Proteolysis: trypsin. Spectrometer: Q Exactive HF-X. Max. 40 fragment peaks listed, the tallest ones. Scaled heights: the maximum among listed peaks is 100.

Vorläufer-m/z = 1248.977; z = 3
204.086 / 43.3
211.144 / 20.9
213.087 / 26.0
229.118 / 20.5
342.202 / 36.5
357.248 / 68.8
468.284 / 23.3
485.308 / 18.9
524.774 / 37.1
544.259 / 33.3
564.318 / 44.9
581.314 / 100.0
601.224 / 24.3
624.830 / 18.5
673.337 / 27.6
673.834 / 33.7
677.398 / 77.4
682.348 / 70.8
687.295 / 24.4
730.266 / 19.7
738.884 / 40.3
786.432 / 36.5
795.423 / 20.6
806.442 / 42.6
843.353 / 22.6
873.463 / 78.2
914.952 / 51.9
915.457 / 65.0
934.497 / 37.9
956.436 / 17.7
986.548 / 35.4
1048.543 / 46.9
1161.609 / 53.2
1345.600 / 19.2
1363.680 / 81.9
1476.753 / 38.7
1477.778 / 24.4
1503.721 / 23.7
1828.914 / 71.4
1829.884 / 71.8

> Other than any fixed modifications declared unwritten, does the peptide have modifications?
Yes, it bears carbamidomethylation on C21.

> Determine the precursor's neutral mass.
Neutral mass = 3 × (m/z − 1.00728) = 3743.909 Da.

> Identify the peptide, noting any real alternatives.
LPPQQIEQNLSDLIDLVPDLC(+57.02)DELLSSVDQPLK
Estimated confidence: probable, 85%
Also possible: PLPQQIEQNLSDLIDLVPDLC(+57.02)DELLSSVDQPLK - outside chance, 15%

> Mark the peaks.
357.248 y3 +PLK, 485.308 y4 +Q, 786.432 y7 +SVD, 873.463 y8 +S, 986.548 y9 +L, 1503.721 y13, 1828.914 y16 +PDL, 914.952 y16²⁺, 211.144 b2 +LP, 564.318 b5 +PQQ, 677.398 b6 +I, 806.442 b7 +E, 934.497 b8 +Q, 1048.543 b9 +N, 1161.609 b10 +L, 1363.680 b12 +SD, 1476.753 b13 +L, 468.284 y4-NH3, 213.087 internal PD, 229.118 internal DL, 342.202 internal DLI, 601.224 internal PDLC(+57.02)D, 730.266 internal PDLC(+57.02)DE, 915.457 y16²⁺ iso1